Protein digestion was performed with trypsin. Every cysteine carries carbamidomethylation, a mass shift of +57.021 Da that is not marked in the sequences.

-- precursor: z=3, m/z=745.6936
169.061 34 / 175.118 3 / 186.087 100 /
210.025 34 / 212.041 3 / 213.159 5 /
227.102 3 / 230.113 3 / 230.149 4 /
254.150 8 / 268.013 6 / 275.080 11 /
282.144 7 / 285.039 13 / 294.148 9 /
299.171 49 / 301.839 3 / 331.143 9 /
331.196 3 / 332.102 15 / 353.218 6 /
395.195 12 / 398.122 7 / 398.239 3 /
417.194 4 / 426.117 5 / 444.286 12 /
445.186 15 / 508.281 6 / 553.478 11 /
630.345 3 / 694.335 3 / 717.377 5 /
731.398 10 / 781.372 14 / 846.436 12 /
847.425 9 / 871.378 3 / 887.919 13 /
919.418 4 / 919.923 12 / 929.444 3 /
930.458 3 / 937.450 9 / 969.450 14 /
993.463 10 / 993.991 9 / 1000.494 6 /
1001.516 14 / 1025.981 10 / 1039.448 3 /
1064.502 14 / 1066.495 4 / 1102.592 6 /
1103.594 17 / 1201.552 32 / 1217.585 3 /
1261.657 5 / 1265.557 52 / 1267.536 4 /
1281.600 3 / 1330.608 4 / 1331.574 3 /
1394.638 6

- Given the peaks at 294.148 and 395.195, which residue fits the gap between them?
  The spacing comes out at 101.047. That corresponds to threonine (T), residue mass 101.048.

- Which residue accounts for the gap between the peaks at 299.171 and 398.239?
  The two peaks differ by 99.068; this matches valine (V), residue mass 99.068.

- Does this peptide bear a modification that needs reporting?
  Yes, namely oxidation on M19.

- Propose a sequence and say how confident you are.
  GQLVNCGLKPEEESGELTM[Oxidation]K (prob. 99%)

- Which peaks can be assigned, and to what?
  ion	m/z
y2+ +M[Oxidation]K	294.148
y3+ +T	395.195
y4+ +L	508.281
y7+ +SGE	781.372
y11+	1265.557
y16++	919.418
b2+ +GQ	186.087
b3+ +L	299.171
b4+ +V	398.239
y2-CH4SO+	230.149
y3-CH4SO+	331.196
y6-CH4SO+	630.345
y7-CH4SO+	717.377
y11-CH4SO+	1201.552
b2-NH3+	169.061
b3-NH3+	282.144
internal-LV	213.159
internal-PE	227.102
internal-NC	275.080
internal-CGL	331.143
internal-NCG	332.102
internal-NCGL	445.186